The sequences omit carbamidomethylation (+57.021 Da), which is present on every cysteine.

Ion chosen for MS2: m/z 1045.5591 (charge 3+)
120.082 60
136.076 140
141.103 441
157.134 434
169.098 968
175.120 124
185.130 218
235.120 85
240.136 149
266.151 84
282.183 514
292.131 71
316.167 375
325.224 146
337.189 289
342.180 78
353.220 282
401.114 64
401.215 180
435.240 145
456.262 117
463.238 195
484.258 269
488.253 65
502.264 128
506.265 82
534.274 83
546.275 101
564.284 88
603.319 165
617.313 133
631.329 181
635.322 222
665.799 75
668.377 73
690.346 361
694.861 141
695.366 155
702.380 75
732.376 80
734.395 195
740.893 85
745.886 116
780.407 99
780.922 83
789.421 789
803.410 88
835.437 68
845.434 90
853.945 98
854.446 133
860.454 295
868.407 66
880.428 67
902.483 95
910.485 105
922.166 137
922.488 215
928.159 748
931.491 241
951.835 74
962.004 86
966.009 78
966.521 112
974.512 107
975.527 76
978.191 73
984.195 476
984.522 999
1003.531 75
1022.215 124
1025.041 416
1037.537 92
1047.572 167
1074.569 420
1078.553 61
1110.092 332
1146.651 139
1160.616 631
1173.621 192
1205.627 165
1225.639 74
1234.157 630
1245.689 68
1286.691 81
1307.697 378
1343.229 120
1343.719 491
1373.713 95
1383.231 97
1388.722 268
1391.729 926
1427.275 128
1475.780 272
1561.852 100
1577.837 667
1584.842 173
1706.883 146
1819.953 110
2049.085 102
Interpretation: ALPAPAFFTAVTQLEPHGLELAAVSTTPER (prob. 99%)
PTMs: none | Theoretical neutral mass: 3133.6448 Da | Bond coverage: 25 of 29 | Taxon: Homo sapiens | Neutral mass: 3133.655 Da | Order not shown by the fragments: A1-L2, P5-A6, E20-L21, P28-E29
Matched peaks:
imm. F 120.082
internal-PA-CO 141.103
a2 157.134
internal-PA 169.098
y1 175.120
b2 185.130
internal-PH 235.120
internal-APA 240.136
internal-PAP 266.151
b3 282.183
internal-PAF 316.167
a4 325.224
internal-PAPA 337.189
b4 353.220
y3 401.215
internal-PAFF 463.238
y4-H2O 484.258
y4 502.264
internal-PHGLE 534.274
internal-PAFFT 564.284
y5 603.319
internal-PAPAFF 631.329
internal-PAFFTA 635.322
b7 668.377
y6 690.346
y14-NH3(2+) 732.376
y14(2+) 740.893
y15-H2O(2+) 780.407
y7 789.421
y16-NH3(2+) 845.434
y16(2+) 853.945
y16(2+) isotope 854.446
y8 860.454
y17(2+) 910.485
y9 931.491
y27(3+) 951.835
y18-NH3(2+) 966.009
y18(2+) 974.512
y19(2+) 1025.041
b20-NH3(2+) 1037.537
y20(2+) 1074.569
y21(2+) 1110.092
y22(2+) 1160.616
y11 1173.621
y23-NH3(2+) 1225.639
y23(2+) 1234.157
y12 1286.691
y24(2+) 1307.697
y13 1343.719
y26-NH3(2+) 1383.231
y26(2+) 1391.729
y28(2+) 1475.780
y15 1577.837
y16 1706.883
y17 1819.953
y19 2049.085

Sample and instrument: This one is from Homo sapiens. Ion dissociation was performed by HCD.